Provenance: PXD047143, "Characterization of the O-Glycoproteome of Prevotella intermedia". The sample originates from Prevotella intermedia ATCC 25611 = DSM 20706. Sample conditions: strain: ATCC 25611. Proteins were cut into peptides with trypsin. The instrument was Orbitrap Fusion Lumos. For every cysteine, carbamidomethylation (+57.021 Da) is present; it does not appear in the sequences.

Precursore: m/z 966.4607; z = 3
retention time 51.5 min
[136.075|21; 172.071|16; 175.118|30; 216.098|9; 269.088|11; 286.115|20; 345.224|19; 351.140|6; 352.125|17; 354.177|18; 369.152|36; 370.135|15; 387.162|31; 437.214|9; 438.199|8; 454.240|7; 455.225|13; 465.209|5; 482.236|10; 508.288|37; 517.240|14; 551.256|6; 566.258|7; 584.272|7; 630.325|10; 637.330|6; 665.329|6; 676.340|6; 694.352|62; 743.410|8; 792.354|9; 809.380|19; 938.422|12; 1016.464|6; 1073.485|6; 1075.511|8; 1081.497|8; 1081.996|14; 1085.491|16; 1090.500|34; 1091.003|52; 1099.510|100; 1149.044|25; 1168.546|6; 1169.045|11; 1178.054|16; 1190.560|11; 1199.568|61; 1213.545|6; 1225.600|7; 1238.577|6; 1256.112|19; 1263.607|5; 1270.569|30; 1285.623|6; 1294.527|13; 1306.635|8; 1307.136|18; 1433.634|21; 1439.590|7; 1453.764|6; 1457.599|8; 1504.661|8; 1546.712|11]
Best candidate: unassigned
Neutral mass: 2896.360 Da